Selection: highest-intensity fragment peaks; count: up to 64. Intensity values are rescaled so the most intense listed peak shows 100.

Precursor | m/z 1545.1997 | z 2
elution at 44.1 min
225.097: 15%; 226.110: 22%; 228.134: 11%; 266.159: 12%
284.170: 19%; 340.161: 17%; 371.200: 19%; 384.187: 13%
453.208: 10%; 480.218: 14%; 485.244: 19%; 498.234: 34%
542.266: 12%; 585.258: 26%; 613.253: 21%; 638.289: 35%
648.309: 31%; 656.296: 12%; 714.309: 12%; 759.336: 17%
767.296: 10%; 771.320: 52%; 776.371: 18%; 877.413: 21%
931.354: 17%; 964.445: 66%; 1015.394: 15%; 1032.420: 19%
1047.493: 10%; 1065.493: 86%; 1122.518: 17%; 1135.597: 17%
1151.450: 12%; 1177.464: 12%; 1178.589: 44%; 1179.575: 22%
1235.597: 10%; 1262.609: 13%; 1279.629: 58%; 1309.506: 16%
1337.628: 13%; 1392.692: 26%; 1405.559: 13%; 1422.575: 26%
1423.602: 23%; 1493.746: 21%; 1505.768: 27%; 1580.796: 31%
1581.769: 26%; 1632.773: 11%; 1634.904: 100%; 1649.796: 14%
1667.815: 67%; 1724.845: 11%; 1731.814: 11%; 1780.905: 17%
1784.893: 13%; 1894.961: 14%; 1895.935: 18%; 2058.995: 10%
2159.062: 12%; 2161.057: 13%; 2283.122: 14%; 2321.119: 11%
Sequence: [+57.0215]-TPQNSADC[+57.0215]TYNLSSTLTLTSTQYNSHK
Chance of being right: 75%
Precursor neutral mass: 3088.385 Da
Peak assignments:
225.097: 15% = SH internal; 226.110: 22% = unknown; 228.134: 11% = a(2); 266.159: 12% = y(2)-H2O
284.170: 19% = y(2); 340.161: 17% = PQN internal; 371.200: 19% = y(3); 384.187: 13% = b(3)
453.208: 10% = unknown; 480.218: 14% = b(4)-H2O; 485.244: 19% = y(4); 498.234: 34% = b(4)
542.266: 12% = unknown; 585.258: 26% = b(5); 613.253: 21% = PQNSAD internal; 638.289: 35% = b(6)-H2O
648.309: 31% = y(5); 656.296: 12% = b(6); 714.309: 12% = unknown; 759.336: 17% = y(6)-NH3
767.296: 10% = unknown; 771.320: 52% = b(7); 776.371: 18% = y(6); 877.413: 21% = y(7)
931.354: 17% = b(8); 964.445: 66% = y(8); 1015.394: 15% = b(9)-NH3; 1032.420: 19% = b(9)
1047.493: 10% = y(9)-H2O; 1065.493: 86% = y(9); 1122.518: 17% = unknown; 1135.597: 17% = unknown
1151.450: 12% = unknown; 1177.464: 12% = b(10)-H2O; 1178.589: 44% = y(10); 1179.575: 22% = unknown
1235.597: 10% = unknown; 1262.609: 13% = y(11)-NH3; 1279.629: 58% = y(11); 1309.506: 16% = b(11)
1337.628: 13% = unknown; 1392.692: 26% = y(12); 1405.559: 13% = b(12)-NH3; 1422.575: 26% = b(12)
1423.602: 23% = unknown; 1493.746: 21% = y(13); 1505.768: 27% = unknown; 1580.796: 31% = y(14)
1581.769: 26% = unknown; 1632.773: 11% = unknown; 1634.904: 100% = unknown; 1649.796: 14% = y(15)-H2O
1667.815: 67% = y(15); 1724.845: 11% = unknown; 1731.814: 11% = unknown; 1780.905: 17% = y(16)
1784.893: 13% = unknown; 1894.961: 14% = y(17); 1895.935: 18% = unknown; 2058.995: 10% = unknown
2159.062: 12% = y(19); 2161.057: 13% = unknown; 2283.122: 14% = unknown; 2321.119: 11% = unknown

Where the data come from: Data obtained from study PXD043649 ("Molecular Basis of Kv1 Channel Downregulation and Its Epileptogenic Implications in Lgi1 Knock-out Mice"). Sample source (organism): Mus musculus. Recorded for this sample: extract: anti-Kv1.2 immunoprecipitate (CHAPS-solubilised). Peptides were produced with trypsin as the protease. Instrument = Q Exactive.